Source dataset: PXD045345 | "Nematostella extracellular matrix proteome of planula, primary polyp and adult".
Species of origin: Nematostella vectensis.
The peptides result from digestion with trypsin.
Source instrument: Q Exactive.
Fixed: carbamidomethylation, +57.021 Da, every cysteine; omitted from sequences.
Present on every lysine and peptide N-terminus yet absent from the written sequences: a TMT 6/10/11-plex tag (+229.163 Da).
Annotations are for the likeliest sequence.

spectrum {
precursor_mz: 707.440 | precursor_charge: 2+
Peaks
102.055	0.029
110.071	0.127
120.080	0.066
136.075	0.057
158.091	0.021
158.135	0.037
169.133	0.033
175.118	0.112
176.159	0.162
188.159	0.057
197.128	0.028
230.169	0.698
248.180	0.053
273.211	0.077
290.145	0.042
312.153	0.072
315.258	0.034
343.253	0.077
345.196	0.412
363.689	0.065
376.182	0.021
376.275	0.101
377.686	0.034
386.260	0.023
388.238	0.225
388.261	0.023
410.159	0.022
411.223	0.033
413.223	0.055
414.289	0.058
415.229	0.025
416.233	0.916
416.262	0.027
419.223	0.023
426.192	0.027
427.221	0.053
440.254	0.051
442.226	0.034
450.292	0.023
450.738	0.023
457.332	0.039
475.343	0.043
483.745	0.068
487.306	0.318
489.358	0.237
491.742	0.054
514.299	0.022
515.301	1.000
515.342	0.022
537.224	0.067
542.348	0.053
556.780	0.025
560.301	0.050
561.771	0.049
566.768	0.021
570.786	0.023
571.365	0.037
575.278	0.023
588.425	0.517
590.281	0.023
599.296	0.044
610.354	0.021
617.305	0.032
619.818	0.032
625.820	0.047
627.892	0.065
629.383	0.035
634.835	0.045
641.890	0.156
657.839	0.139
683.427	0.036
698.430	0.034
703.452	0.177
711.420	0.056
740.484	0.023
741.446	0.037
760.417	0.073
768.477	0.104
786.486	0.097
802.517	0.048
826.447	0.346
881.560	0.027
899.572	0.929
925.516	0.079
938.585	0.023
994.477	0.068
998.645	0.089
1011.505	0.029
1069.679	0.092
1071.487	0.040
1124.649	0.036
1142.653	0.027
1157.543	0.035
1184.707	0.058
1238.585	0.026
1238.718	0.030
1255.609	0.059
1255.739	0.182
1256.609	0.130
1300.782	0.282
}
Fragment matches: 489.36: y2; 588.43: y3; 703.45: y4; 802.52: y5; 899.57: y6; 450.29: y6^2; 998.65: y7; 1069.68: y8; 345.20: b1; 416.23: b2; 515.30: b3; 711.42: b5; 826.45: b6; 925.52: b7; 641.89: b8^2; 881.56: y6-H2O; 388.24: a2; 487.31: a3; 683.43: a5; 698.43: parent-H2O^2; 169.13: internal VP-CO; 197.13: internal VP; 312.15: internal PVD; 411.22: internal VPVD; 457.33: internal VK; 768.48: internal PVDVK; 230.17: cleaved tag
Ranked matches:
  DAVPVDVKI 99%
Molecular formula: C59[13C]8H114N12[15N]2O18; Calculated mass: 1412.8645 Da; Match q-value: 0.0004; Protein match: Cytochrome c oxidase subunit 5B, mitochondrial (NEMVEDRAFT_v1g116927, A7SG22); Taxon: Nematostella vectensis; Residues whose order the peaks leave open: none